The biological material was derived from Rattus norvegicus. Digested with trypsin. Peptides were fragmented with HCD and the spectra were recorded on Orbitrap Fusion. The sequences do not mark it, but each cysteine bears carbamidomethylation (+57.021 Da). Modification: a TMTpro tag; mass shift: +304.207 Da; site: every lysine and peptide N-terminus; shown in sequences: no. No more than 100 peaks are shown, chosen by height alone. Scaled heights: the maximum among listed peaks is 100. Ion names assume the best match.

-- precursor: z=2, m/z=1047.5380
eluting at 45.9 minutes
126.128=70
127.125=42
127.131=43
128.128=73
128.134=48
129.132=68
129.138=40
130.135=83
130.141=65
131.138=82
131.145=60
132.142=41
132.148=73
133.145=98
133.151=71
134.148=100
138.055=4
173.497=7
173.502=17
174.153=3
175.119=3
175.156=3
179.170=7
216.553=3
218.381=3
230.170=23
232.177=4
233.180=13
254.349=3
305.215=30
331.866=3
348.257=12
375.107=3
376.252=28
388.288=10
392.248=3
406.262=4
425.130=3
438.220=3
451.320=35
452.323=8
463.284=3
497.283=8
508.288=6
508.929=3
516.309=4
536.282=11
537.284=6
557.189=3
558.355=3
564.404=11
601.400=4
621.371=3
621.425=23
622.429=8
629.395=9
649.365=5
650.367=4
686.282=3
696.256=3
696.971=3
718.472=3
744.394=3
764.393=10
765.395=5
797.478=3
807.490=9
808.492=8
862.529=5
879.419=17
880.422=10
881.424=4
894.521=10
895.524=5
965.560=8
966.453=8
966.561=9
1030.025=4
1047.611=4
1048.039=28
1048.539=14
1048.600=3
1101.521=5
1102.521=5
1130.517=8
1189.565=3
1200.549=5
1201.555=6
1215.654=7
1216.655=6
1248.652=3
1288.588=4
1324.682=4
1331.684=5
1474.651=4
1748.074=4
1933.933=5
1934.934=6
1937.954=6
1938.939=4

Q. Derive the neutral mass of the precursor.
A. Computed: 2093.061 Da. Method: (m/z − 1.00728) × 2.

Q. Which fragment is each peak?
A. 451.32 is y1, 564.40 is y2, 621.43 is y3, 807.49 is y5, 894.52 is y6, 965.56 is y7, 1215.65 is y9, 376.25 is b1, 536.28 is b2, 649.37 is b3, 764.39 is b4, 879.42 is b5, 966.45 is b6, 1200.55 is b8, 348.26 is a1, 508.29 is a2, 621.37 is a3, 305.22 is cleaved tag, 126.13 is reporter ion, 127.13 is reporter ion, 127.13 is reporter ion, 128.13 is reporter ion, 128.13 is reporter ion, 129.13 is reporter ion, 129.14 is reporter ion, 130.14 is reporter ion, 130.14 is reporter ion, 131.14 is reporter ion, 131.15 is reporter ion, 132.14 is reporter ion, 132.15 is reporter ion, 133.15 is reporter ion, 133.15 is reporter ion, 134.15 is reporter ion, 452.32 is y1 13C, 537.28 is b2 13C, 622.43 is y3 13C, 765.40 is b4 13C, 808.49 is y5 13C, 880.42 is b5 13C, 881.42 is b5 13C2, 895.52 is y6 13C, 966.56 is y7 13C, 1201.56 is b8 13C, 1216.66 is y9 13C

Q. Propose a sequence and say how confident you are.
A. ACLDDSYASGEGLK [firm, 99%]

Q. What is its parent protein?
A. IQ motif and SEC7 domain-containing protein 1 (Iqsec1, A0A0G2JUG7), residues 904 to 917.